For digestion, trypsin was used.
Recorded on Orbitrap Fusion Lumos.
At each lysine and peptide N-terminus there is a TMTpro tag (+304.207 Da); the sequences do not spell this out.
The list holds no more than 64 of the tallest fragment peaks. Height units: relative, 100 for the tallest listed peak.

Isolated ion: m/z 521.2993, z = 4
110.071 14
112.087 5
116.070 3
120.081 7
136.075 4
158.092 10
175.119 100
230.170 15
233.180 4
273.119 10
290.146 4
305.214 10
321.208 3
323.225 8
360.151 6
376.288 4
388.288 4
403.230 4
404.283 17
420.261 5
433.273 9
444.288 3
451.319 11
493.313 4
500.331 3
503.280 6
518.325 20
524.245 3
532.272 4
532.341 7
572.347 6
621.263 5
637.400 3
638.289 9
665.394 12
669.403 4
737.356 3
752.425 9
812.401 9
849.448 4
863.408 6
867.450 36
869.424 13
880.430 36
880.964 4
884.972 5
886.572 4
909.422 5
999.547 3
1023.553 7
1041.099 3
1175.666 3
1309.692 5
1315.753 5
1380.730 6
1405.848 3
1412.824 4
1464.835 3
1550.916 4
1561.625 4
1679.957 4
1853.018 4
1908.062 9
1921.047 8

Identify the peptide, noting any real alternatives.
RQIASEKEEIDR - 99%

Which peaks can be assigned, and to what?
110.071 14 n/a
112.087 5 immonium R-NH3
116.070 3 n/a
120.081 7 n/a
136.075 4 n/a
158.092 10 y1-NH3
175.119 100 y1
230.170 15 n/a
233.180 4 n/a
273.119 10 y2-NH3
290.146 4 y2
305.214 10 cleaved tag
321.208 3 n/a
323.225 8 n/a
360.151 6 n/a
376.288 4 n/a
388.288 4 n/a
403.230 4 y3
404.283 17 n/a
420.261 5 n/a
433.273 9 n/a
444.288 3 n/a
451.319 11 n/a
493.313 4 n/a
500.331 3 n/a
503.280 6 n/a
518.325 20 n/a
524.245 3 n/a
532.272 4 y4
532.341 7 n/a
572.347 6 b2-NH3
621.263 5 n/a
637.400 3 n/a
638.289 9 n/a
665.394 12 n/a
669.403 4 n/a
737.356 3 n/a
752.425 9 n/a
812.401 9 n/a
849.448 4 n/a
863.408 6 n/a
867.450 36 n/a
869.424 13 n/a
880.430 36 n/a
880.964 4 n/a
884.972 5 n/a
886.572 4 n/a
909.422 5 n/a
999.547 3 n/a
1023.553 7 n/a
1041.099 3 n/a
1175.666 3 n/a
1309.692 5 y8
1315.753 5 n/a
1380.730 6 y9
1405.848 3 n/a
1412.824 4 n/a
1464.835 3 n/a
1550.916 4 b8
1561.625 4 n/a
1679.957 4 b9
1853.018 4 n/a
1908.062 9 b11
1921.047 8 n/a

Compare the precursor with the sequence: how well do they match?
From the calculated m/z, 521.3004, an error of -2.2 ppm follows.